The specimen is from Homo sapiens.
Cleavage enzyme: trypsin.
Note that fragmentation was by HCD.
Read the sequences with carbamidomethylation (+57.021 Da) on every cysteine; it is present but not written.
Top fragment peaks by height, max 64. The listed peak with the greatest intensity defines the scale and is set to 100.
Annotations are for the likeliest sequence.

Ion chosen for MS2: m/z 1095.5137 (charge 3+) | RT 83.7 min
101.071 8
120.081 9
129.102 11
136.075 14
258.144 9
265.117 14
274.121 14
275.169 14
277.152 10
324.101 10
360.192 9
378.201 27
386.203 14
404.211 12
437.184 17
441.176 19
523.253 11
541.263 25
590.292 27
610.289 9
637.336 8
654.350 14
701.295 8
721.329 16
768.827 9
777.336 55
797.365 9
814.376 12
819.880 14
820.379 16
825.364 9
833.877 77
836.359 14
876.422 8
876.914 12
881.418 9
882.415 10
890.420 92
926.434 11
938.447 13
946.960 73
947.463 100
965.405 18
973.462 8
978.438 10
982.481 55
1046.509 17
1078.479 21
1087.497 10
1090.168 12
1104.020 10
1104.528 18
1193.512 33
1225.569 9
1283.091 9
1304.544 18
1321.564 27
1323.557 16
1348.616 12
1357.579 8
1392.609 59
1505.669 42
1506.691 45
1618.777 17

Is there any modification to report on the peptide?
No modification to report.

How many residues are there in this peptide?
It has 27 residues.

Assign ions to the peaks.
947.463,b16++ 13C
890.420,b15++
833.877,b14++
946.960,b16++
1392.609,y11
777.336,b13++
982.481,b17++
1505.669,y12
1193.512,y9
1321.564,y10
590.292,y4
1078.479,y8
1304.544,y10-NH3
965.405,y7
1104.528,b19++ 13C
1618.777,y13
1046.509,b18++
721.329,y5
386.203,y3-H2O
275.169,y2
836.359,y6
938.447,b16-NH3++
404.211,y3
129.102,b2++
1104.020,b19++
881.418,b15-H2O++
825.364,b14-NH3++
258.144,y2-NH3
768.827,b13-NH3++
973.462,b17-H2O++
101.071,Imm-Q

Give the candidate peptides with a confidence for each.
KKADLHDEEDEQDILLAQDLEDMWEQK
Confidence in the match: 99%

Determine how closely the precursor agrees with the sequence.
Referenced to the computed m/z of 1095.5136, the error is +0.1 ppm.